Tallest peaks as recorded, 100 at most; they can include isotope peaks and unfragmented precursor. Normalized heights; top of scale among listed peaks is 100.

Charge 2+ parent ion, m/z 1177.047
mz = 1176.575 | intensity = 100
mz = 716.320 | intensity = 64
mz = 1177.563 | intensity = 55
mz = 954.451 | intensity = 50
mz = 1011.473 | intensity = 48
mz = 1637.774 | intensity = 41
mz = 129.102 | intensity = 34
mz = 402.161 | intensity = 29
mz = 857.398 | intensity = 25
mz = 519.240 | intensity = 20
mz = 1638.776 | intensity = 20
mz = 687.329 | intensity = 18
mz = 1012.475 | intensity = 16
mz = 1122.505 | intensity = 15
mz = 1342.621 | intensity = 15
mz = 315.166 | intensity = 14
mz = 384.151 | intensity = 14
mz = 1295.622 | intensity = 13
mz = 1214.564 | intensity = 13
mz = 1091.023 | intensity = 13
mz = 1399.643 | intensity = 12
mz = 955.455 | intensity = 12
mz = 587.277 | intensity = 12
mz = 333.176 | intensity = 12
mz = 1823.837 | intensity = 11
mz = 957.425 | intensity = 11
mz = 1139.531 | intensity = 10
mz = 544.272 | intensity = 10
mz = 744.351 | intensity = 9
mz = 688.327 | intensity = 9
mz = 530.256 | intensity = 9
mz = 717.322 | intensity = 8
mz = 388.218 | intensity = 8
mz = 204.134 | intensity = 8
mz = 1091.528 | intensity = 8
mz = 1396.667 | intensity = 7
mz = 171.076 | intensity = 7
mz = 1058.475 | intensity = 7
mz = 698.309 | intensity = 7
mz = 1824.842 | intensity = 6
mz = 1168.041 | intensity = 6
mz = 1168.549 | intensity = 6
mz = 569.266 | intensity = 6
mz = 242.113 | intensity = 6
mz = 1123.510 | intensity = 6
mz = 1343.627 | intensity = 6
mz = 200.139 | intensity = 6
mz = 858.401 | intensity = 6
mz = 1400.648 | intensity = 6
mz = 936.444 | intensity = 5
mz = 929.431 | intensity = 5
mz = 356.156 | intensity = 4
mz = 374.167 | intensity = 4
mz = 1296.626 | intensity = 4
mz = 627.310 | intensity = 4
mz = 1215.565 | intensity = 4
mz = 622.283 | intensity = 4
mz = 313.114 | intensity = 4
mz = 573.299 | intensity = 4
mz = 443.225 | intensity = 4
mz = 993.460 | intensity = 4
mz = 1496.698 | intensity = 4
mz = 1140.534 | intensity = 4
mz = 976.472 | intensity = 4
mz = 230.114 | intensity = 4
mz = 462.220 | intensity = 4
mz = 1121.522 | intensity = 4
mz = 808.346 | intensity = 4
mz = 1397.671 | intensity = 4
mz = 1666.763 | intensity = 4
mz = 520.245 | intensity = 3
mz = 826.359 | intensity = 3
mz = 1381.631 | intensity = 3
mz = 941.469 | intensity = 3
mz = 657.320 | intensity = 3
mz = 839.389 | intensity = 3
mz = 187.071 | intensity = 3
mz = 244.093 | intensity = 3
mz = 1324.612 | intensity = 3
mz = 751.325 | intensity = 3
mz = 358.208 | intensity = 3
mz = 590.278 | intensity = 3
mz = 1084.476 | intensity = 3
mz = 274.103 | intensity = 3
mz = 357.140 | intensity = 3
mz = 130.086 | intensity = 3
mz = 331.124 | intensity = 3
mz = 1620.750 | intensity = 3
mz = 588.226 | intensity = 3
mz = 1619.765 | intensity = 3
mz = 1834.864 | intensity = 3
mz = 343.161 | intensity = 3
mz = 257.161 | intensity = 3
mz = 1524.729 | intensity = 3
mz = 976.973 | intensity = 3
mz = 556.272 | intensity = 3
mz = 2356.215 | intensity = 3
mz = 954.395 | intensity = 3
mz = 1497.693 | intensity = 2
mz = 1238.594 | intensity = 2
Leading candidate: GDTGAKGEP[Oxidation]GATGVQGPP[Oxidation]GPAGEEGK - high, 90%
Mods: oxidation on P9 and oxidation on P18 | Elemental formula: C96H153N29O40 | Share of listed intensity explained: 78% | Bonds covered: 22 of 25 | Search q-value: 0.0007 | Source protein: Collagen alpha-1(I) chain (Col1a1, P11087) | Organism: Mus musculus | Neutral mass: 2352.079 Da | Stretches of unproven order: G1-D2, G10-A11, G25-K26
Interpreted peaks:
129.102,y1-H2O+
130.086,y1-NH3+
171.076,internal-P[Oxidation]G
187.071,internal-GE
200.139,internal-AK
204.134,y2+
230.114,internal-TGA
242.113,internal-P[Oxidation]GA
257.161,internal-GAK
274.103,b3+
313.114,b4-H2O+
315.166,y3-H2O+
331.124,b4+
333.176,y3+
343.161,internal-P[Oxidation]GAT
357.140,internal-GEP[Oxidation]G
358.208,internal-TGAK
374.167,a5+
384.151,b5-H2O+
402.161,b5+
462.220,y4+
519.240,y5+
520.245,y5+ isotope
530.256,b6+
569.266,b7-H2O+
587.277,b7+
590.278,y6+
687.329,y7+
688.327,a8+
698.309,b8-H2O+
716.320,b8+
717.322,b8+ isotope
744.351,y8+
839.389,y9-H2O+
857.398,y9+
858.401,y9+ isotope
929.431,a11+
936.444,y10-H2O+
954.451,y10+
955.455,y10+ isotope
957.425,b11+
976.472,y21++
976.973,y21++ isotope
993.460,y11-H2O+
1011.473,y11+
1012.475,y11+ isotope
1058.475,b12+
1091.023,y24++
1091.528,y24++ isotope
1121.522,y12-H2O+
1122.505,y12-NH3+
1123.510,y12-NH3+ isotope
1139.531,y12+
1140.534,y12+ isotope
1168.041,p-H2O++
1168.549,p-H2O++ isotope
1214.564,b14+
1215.565,b14+ isotope
1238.594,y13+
1295.622,y14+
1296.626,y14+ isotope
1324.612,b15-H2O+
1342.621,b15+
1343.627,b15+ isotope
1381.631,b16-H2O+
1396.667,y15+
1397.671,y15+ isotope
1399.643,b16+
1400.648,b16+ isotope
1496.698,b17+
1497.693,b17+ isotope
1524.729,y17+
1619.765,y18-H2O+
1637.774,y18+
1638.776,a19+
1666.763,b19+
1823.837,y20+
1824.842,y20+ isotope
1834.864,b21+

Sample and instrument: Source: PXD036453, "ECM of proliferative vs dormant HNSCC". The study's record names Homo sapiens and Mus musculus. The study characterizes the extracellular matrix composition of proliferative versus dormant head and neck squamous cell carcinoma (HEp3) xenografts to identify ECM niche components that instruct tumor cell dormancy. Tumors were decellularized to enrich insoluble ECM proteins, which were analysed by label-free proteomics. The sample: strain: HEp3; material: tumor xenograft; health: head and neck squamous cell carcinoma; tumor state: proliferative; extract: decellularized ECM-enriched insoluble fraction. For digestion, trypsin was used. Instrument: LTQ Orbitrap Velos.